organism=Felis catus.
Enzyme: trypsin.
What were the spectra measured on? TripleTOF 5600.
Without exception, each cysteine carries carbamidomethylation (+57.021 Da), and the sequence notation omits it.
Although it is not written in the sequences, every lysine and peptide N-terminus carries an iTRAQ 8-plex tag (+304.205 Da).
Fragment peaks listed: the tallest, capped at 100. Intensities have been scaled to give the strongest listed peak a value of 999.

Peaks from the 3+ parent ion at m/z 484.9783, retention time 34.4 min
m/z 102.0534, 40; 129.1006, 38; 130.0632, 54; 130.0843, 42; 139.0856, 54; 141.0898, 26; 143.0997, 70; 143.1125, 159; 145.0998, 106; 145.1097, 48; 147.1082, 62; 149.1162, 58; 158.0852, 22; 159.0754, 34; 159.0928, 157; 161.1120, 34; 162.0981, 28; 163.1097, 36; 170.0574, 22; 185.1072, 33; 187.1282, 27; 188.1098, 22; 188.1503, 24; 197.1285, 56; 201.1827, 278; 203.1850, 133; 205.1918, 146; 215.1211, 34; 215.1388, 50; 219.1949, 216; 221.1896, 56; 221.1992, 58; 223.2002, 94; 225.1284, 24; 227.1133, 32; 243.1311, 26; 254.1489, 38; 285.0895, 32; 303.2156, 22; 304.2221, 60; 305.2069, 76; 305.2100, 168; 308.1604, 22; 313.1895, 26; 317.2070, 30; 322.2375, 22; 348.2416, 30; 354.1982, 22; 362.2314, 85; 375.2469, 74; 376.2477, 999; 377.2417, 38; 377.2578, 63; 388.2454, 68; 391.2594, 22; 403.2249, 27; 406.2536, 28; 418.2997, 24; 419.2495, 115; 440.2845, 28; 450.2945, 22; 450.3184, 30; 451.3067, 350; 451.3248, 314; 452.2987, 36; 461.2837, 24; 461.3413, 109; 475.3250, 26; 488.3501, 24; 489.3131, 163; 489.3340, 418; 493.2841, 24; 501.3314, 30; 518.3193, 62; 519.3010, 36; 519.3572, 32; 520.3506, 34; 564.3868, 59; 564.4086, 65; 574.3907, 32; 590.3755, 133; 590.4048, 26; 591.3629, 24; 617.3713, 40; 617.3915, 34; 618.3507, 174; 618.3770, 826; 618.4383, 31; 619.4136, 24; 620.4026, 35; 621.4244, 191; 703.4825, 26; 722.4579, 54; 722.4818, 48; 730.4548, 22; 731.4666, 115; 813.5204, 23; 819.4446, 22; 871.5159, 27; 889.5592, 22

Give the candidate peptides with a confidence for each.
ALELTGLK
Match confidence: very high, 99%

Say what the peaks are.
m/z 376.2477: b1+
m/z 451.3248: y1+
m/z 461.3413: a2+
m/z 489.3340: b2+
m/z 564.4086: y2+
m/z 590.3755: a3+
m/z 618.3770: b3+
m/z 621.4244: y3+
m/z 722.4818: y4+
m/z 731.4666: b4+
m/z 871.5159: b6-H2O+

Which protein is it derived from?
Nucleolin (NCL, A0ABI7ZIZ4), residues 407 to 414.

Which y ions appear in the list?
y1, y2, y3 and y4.

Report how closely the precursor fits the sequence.
Calc. m/z 484.9797, error -2.9 ppm.